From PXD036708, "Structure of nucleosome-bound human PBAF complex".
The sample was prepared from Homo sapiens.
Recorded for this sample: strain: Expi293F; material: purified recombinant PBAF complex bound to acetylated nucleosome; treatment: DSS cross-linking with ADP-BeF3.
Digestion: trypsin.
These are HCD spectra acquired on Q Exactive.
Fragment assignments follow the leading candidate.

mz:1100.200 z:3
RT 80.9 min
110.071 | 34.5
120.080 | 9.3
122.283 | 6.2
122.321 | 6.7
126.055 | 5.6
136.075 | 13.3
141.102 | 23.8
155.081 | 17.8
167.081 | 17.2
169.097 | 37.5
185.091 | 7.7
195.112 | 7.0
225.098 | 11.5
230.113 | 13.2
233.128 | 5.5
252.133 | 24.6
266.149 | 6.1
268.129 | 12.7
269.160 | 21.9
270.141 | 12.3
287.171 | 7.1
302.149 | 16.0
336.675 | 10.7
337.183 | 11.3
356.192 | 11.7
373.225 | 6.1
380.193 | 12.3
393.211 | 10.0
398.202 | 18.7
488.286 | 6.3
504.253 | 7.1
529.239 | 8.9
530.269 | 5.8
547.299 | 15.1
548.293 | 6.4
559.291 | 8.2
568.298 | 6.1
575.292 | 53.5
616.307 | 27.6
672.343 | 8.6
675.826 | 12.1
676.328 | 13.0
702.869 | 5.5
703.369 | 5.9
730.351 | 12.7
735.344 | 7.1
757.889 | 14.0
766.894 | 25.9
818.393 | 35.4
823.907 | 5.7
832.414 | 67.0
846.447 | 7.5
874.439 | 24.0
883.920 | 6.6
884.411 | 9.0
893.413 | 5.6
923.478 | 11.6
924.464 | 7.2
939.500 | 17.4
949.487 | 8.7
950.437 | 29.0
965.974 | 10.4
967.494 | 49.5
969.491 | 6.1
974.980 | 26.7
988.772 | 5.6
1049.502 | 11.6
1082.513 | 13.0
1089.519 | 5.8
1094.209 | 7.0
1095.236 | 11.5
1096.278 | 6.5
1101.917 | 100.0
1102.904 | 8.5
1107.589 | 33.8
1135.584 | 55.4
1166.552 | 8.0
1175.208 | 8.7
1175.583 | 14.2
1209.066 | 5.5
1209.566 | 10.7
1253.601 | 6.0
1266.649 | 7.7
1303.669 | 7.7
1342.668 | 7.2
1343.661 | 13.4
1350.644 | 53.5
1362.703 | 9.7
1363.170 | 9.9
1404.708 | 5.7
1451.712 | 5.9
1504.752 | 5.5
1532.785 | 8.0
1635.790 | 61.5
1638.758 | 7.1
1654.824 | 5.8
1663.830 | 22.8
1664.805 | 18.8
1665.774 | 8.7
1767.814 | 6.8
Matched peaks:
- y2 +HL, 269.160
- y3 +S, 356.192
- y5 +PY, 616.307
- y6 +N, 730.351
- y7 +Y, 893.413
- y8 +G, 950.437
- y9 +V, 1049.502
- y11 +GF, 1253.601
- y12 +P, 1350.644
- y12^2+, 675.826
- y15 +PST, 1635.790
- y15^2+, 818.393
- y16^2+ +M, 883.920
- y20^2+, 1082.513
- y22^2+ +PA, 1166.552
- b4, 504.253
- b5 +A, 575.292
- b6 +P, 672.343
- b6^2+, 336.675
- b9 +PPT, 967.494
- b11 +PA, 1135.584
- b11^2+, 568.298
- b13 +PA, 1303.669
- b14 +T, 1404.708
- b14^2+, 702.869
- b15 +Q, 1532.785
- b15^2+, 766.894
- b16 +M, 1663.830
- b16^2+, 832.414
- b18^2+ +PS, 924.464
- b19^2+ +T, 974.980
- b9-18, 949.487
- b11-18^2+, 559.291
- b15-18^2+, 757.889
- b16-17^2+, 823.907
- b19-18^2+, 965.974
- a5, 547.299
- a9, 939.500
- a11, 1107.589
- p-18^3+, 1094.209
- internal AP-28, 141.102
- internal PG, 155.081
- internal PS-18, 167.081
- internal AP, 169.097
- internal PS, 185.091
- internal PP, 195.112
- internal SH, 225.098
- internal TQ, 230.113
- internal APP, 266.149
- internal PGF, 302.149
- internal PAPA, 337.183
- internal PPPT, 393.211
- internal PATQ, 398.202
- internal PATQM, 529.239
- H immonium, 110.071
- F immonium, 120.080
- Y immonium, 136.075
- y12^2+ M+1, 676.328
- b14^2+ M+1, 703.369
Call: RPSYAPPPTPAPATQMPSTPGFVGYNPYSHL - confident, 99%
Theoretical neutral mass: 3297.5917 Da
Share of listed intensity explained: 70%
Bond coverage: 19 of 30
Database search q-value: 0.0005
Termini: one end was not made by the enzyme
Order not shown by the fragments: R1-Y4, P7-T9, P10-A11, P12-A13, P17-S18, G21-F22, P27-Y28, H30-L31